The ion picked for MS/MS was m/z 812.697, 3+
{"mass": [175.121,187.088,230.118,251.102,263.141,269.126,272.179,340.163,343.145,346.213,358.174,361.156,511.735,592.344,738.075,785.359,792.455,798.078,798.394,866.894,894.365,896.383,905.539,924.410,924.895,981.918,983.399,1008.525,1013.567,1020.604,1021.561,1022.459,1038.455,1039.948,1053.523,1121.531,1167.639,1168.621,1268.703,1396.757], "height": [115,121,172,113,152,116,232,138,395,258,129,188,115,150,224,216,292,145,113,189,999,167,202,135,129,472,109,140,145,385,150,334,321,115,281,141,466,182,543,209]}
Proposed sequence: SSWIDDYFDWVKPQSSC[+57.0215]C[+57.0215]R
Confidence: high, 99%
PTMs: carbamidomethylation on C17 and carbamidomethylation on C18 | Chemical formula: C107H150N28O34S2 | Theoretical neutral mass: 2435.0311 Da | Bonds covered: 9 of 18 | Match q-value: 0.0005 | Source protein: NPC intracellular cholesterol transporter 1 (NPC1, O15118) | Termini: one end was not made by the enzyme | Order not shown by the fragments: S1-W3, F8-W10, P13-C18
Interpreted peaks: y1 (175.12), y7 (894.37), y8 (1022.46), y8++ (511.74), y9 (1121.53), y12++ (785.36), y13++ (866.89), y14++ (924.41), y15++ (981.92), y16++ (1038.46), b3 (361.16), b3-H2O (343.15)

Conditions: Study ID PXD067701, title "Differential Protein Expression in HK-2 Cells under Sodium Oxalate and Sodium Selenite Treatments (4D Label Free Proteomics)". This sample is of Homo sapiens origin. Sample conditions: strain: HK-2; material: cells. The protease used was trypsin. Data were collected with HCD fragmentation on Q Exactive.